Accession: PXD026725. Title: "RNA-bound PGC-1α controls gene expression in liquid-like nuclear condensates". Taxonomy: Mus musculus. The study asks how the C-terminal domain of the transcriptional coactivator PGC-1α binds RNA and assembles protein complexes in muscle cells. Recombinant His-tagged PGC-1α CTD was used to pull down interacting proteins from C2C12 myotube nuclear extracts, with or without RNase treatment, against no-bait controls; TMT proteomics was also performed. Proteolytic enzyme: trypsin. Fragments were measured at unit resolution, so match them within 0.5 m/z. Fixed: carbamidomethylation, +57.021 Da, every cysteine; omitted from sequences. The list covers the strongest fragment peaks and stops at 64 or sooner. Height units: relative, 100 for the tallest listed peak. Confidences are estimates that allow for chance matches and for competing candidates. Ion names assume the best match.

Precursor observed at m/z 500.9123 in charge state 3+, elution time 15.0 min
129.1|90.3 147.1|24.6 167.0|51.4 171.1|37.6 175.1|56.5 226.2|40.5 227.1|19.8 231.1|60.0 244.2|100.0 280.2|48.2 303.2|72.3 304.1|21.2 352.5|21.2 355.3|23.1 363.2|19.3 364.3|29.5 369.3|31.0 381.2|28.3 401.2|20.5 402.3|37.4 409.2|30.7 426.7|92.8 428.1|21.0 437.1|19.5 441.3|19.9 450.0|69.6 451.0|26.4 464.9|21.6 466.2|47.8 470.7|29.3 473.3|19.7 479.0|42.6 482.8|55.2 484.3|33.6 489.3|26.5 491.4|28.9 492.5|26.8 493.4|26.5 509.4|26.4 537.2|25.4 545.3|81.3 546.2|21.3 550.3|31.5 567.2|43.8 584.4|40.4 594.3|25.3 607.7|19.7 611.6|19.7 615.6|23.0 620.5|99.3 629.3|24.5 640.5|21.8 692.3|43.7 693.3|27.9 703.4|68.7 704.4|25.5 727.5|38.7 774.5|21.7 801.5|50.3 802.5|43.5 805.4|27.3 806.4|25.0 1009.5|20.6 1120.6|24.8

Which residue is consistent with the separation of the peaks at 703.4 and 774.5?
Delta = 71.1; match: alanine (A) (residue mass 71.0).

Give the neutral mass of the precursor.
The expression (m/z − 1.00728) × 3 evaluates to 1499.715 Da.

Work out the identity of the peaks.
- y(1), 147.1
- y(3), 381.2
- y(4), 509.4
- y(5), 640.5
- y(6), 727.5
- y(9) 2+, 479.0
- y(11) 3+, 401.2
- b(5), 545.3
- b(7), 703.4
- b(7) 2+, 352.5
- b(8), 774.5
- b(11), 1120.6
- y(1)-H2O, 129.1
- y(3)-H2O, 363.2
- y(4)-H2O, 491.4
- y(2)-H2O or b(2)-H2O, 226.2
- y(2) or b(2), 244.2
- y(3)-NH3 or y(6) 2+, 364.3
- b(12)-H2O 2+ or y(12)-H2O 2+, 620.5
- b(5) 13C, 546.2
- b(7) 13C, 704.4

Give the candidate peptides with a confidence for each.
  SRGEDTGASMKHPK (confidence 0.99)